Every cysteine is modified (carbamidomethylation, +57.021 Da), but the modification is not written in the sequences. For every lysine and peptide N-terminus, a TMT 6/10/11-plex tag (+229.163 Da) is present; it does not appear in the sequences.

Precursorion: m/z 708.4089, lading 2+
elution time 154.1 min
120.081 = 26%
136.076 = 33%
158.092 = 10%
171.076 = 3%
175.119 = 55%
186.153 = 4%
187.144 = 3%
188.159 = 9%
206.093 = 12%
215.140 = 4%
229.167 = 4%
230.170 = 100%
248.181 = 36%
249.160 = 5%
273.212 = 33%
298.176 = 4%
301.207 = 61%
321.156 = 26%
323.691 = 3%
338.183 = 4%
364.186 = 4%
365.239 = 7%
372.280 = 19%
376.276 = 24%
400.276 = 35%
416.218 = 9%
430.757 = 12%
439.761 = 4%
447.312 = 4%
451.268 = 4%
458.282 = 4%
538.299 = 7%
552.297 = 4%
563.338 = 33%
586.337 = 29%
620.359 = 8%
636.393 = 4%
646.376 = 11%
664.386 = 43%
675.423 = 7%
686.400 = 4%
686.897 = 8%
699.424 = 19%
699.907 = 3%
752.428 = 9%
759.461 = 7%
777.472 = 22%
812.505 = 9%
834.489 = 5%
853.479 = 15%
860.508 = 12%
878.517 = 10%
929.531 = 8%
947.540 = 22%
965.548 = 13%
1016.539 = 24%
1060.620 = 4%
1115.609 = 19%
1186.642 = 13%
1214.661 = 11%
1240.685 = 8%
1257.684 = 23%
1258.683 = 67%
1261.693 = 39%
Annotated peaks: 136.076 -> immonium Y, 158.092 -> y1-NH3, 175.119 -> y1, 187.144 -> TL-CO internal, 215.140 -> TL internal, 230.170 -> whole tag, 273.212 -> a1, 301.207 -> b1, 321.156 -> y2-NH3, 338.183 -> y2, 364.186 -> VYT internal, 372.280 -> a2, 400.276 -> b2, 451.268 -> y3, 538.299 -> y4, 563.338 -> b3, 636.393 -> a4, 646.376 -> b4-H2O, 664.386 -> b4, 752.428 -> y6, 759.461 -> b5-H2O, 777.472 -> b5, 853.479 -> y7, 860.508 -> b6-H2O, 878.517 -> b6, 947.540 -> b7-H2O, 965.548 -> b7, 1016.539 -> y8, 1060.620 -> b8-H2O, 1115.609 -> y9
Top hit: AVYTLTSLYR, probability 0.99
Elemental formula: C63[13C]4H107N14[15N]O18; Calculated monoisotopic mass: 1414.8023 Da; Error: +0.7 ppm; Bond coverage: 9 of 9; Precursor neutral mass: 1414.803 Da

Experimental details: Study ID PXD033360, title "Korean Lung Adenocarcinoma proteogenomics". Derived from Homo sapiens. Sample details: material: lung tissue; clinical group: never-smoker lung adenocarcinoma without EGFR or ALK alteration; extract: tryptic peptides, high-pH reversed-phase fraction, global proteome; fraction: 23. Cleaved with trypsin. These are HCD spectra acquired on Q Exactive.